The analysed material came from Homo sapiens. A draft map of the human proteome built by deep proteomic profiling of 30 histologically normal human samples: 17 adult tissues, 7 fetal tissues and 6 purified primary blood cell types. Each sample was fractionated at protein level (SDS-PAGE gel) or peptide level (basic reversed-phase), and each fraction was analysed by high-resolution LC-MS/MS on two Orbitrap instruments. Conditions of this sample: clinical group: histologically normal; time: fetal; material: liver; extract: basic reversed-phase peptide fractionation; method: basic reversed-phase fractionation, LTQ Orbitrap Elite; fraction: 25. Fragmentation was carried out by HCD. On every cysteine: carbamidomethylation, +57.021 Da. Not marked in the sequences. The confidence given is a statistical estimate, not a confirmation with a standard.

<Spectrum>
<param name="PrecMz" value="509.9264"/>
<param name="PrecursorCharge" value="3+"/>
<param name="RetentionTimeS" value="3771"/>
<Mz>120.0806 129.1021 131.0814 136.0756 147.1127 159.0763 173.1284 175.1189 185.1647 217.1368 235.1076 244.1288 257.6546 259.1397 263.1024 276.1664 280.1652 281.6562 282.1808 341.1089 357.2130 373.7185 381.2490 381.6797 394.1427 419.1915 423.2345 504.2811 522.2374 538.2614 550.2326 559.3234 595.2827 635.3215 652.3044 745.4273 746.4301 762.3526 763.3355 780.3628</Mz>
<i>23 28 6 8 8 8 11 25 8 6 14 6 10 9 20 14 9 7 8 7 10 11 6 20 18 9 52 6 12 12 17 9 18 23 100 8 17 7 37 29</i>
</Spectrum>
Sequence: IKDFMIQGGDFTR
Chance of being right: 99%
Modified residues: none
Molecular formula: C68H106N18O20S
Calculated monoisotopic mass: 1526.7551 Da
Precursor mass error: +1.5 ppm
Explained intensity: 70%
From protein: Peptidyl-prolyl cis-trans isomerase B (PPIB, P23284)
Location: 97-109
Measured neutral mass: 1526.757 Da
Order taken from the database: I1-D3
Ions assigned: 120.0806 = imm F, 175.1189 = y1, 235.1076 = int. DF-28, 244.1288 = b4-17(2+), 259.1397 = y2-17, 263.1024 = int. DF, 276.1664 = y2, 357.2130 = b3, 381.6797 = y7-18(2+), 394.1427 = int. DFM, 423.2345 = y3, 504.2811 = b4, 522.2374 = int. KDFM, 538.2614 = y4, 595.2827 = y5, 635.3215 = b5, 652.3044 = y6, 762.3526 = y7-18, 763.3355 = y7-17, 780.3628 = y7